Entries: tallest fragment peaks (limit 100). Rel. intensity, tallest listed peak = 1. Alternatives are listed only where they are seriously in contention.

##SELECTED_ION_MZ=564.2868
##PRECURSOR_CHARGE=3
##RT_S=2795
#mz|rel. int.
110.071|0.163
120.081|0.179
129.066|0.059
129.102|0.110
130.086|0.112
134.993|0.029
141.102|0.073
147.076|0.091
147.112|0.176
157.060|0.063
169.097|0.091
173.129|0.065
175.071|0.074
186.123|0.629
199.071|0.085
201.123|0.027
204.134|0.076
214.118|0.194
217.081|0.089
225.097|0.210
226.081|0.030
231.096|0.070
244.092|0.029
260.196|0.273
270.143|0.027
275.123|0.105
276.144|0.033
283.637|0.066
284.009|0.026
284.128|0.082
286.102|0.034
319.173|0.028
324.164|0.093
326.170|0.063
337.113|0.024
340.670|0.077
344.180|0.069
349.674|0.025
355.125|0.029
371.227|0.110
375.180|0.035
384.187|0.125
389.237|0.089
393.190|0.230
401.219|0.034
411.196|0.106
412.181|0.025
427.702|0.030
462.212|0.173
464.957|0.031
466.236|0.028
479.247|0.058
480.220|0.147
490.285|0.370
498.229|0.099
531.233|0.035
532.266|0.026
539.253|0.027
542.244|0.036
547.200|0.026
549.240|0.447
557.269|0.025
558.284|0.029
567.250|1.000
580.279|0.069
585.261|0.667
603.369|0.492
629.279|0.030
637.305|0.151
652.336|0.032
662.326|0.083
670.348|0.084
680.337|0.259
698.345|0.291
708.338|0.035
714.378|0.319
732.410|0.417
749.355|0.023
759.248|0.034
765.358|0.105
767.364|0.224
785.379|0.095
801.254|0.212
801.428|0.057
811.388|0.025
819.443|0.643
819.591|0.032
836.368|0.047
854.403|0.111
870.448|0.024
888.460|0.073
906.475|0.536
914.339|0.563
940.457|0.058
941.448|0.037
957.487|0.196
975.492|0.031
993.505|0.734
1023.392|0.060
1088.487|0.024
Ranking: {"HSVSSSLSSSELTELK": "99%"}
Chemical formula: C70H119N19O29 | Calculated mass: 1689.8421 Da | Precursor error: -2.1 ppm | Explained intensity: 65% | Observed mass: 1689.839 Da
Fragment ions:
immonium H	110.071
y1-H2O	129.102
y1-NH3	130.086
internal SS-CO	147.076
y1	147.112
internal SS-H2O	157.060
internal SL-CO	173.129
internal SS	175.071
internal SE-H2O	199.071
internal SL	201.123
internal SE	217.081
b2	225.097
internal TE	231.096
y2	260.196
b6-H2O++	284.128
b3	324.164
internal ELT-H2O	326.170
b7-H2O++	340.670
internal ELT	344.180
b7++	349.674
y3-H2O	371.227
b8-H2O++	384.187
y3	389.237
b8++	393.190
y7-H2O++	401.219
b4	411.196
b9-H2O++	427.702
b10++	480.220
y4	490.285
b5	498.229
a6	557.269
precursor-H2O+++	558.284
b6-H2O	567.250
b6	585.261
y5	603.369
a7	670.348
b7-H2O	680.337
b7	698.345
y6	732.410
b8-H2O	767.364
b8	785.379
y7-H2O	801.428
y7	819.443
b9-H2O	854.403
y8-H2O	888.460
y8	906.475
y9-H2O	975.492
y9	993.505
b11	1088.487

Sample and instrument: The sample was prepared from Homo sapiens. For these spectra the fragmentation method was HCD.